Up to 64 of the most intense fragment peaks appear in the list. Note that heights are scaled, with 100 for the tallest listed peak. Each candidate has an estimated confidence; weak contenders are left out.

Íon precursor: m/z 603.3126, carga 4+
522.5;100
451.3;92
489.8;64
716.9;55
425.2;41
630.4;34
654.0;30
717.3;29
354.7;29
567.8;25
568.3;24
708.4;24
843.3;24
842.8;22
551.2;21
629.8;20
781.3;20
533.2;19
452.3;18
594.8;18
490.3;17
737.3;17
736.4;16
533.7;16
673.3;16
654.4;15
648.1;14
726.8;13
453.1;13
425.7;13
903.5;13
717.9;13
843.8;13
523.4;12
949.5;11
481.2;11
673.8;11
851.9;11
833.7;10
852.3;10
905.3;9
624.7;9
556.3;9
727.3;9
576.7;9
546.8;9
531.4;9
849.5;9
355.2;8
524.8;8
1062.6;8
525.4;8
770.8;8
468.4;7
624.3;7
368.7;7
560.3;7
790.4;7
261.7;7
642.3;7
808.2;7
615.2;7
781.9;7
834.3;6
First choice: [TMTpro]-YGPNLESSGGWSYWAK[TMTpro]
Estimated confidence: 99%
Modifications: a TMTpro tag on the N-terminus and a TMTpro tag on K16; Chemical formula: C100[13C]14H162N22[15N]4O31; Calculated monoisotopic mass: 2409.2250 Da; Explained intensity: 50%; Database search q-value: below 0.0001; Residues whose order the peaks leave open: P3-N4, G9-W11, S12-Y13
Peak assignments: 522.5 [y2]; 451.3 [y1]; 489.8 [b6 2+]; 716.9 [y10 2+]; 425.2 [b5 2+]; 354.7 [y3 2+]; 708.4 [y3]; 629.8 [y8 2+]; 781.3 [y11 2+]; 452.3 [y1 13C]; 736.4 [b4]; 673.3 [y9 2+]; 726.8 [b11 2+]; 523.4 [y2 13C]; 851.9 [b13 2+]; 576.7 [b8 2+]; 849.5 [b5]; 525.4 [b2]; 468.4 [b1]; 368.7 [b4 2+]; 261.7 [y2 2+]

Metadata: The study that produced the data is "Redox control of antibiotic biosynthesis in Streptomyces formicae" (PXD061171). Species sampled: Streptomyces formicae. Protease for the digest: trypsin. Recorded with CID fragmentation (instrument: Orbitrap Eclipse). Fragment tolerance: 0.5 m/z.